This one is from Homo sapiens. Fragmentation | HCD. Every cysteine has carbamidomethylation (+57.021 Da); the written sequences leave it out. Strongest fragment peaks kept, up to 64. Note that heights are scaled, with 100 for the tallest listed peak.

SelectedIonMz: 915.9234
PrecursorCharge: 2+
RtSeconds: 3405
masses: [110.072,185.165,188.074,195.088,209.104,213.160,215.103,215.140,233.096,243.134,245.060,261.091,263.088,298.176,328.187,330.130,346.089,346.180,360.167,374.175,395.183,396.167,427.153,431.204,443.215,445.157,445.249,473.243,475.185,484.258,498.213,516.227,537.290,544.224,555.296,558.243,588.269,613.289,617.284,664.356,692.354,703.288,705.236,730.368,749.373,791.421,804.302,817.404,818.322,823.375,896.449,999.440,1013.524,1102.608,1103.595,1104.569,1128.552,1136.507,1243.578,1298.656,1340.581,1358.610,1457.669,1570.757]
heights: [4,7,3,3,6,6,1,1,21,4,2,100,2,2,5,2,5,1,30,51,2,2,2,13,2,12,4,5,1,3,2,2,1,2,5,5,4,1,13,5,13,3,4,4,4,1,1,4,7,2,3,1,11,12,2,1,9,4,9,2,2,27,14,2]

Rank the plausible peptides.
MEIVDDDVPSLWAHGF
Est. probability: 99%

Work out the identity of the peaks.
y3 360.167; y4 431.204; y5 617.284; y6 730.368; y7 817.404; y9 1013.524; y10 1128.552; y11 1243.578; y12 1358.610; y13 1457.669; y14 1570.757; b2 261.091; b3 374.175; b4 473.243; b5 588.269; b7 818.322; y8-H2O 896.449; y11-H2O 2+ 613.289; y12-H2O 1340.581; a2 233.096; a3 346.180; a4 445.249; internal IV-CO 185.165; internal HG 195.088; internal AH 209.104; internal IV 213.160; internal VD 215.103; internal EI-CO 215.140; internal EI 243.134; internal PSL 298.176; internal IVD 328.187; internal VDD 330.130; internal DDD 346.089; internal WAH 395.183; internal IVDD 443.215; internal VDDD 445.157; internal PSLW 484.258; internal PSLWA 555.296; internal PSLWAH 692.354; imm H 110.072

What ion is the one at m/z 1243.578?
m/z 1243.578 is y11: the last 11 residues (DDVPSLWAHGF), charge 1+.

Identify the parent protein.
Beta-crystallin B3 (CRYBB3, P26998), residues 129 to 144.

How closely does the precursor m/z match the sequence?
The computed m/z is 915.9220; the error is therefore +1.5 ppm.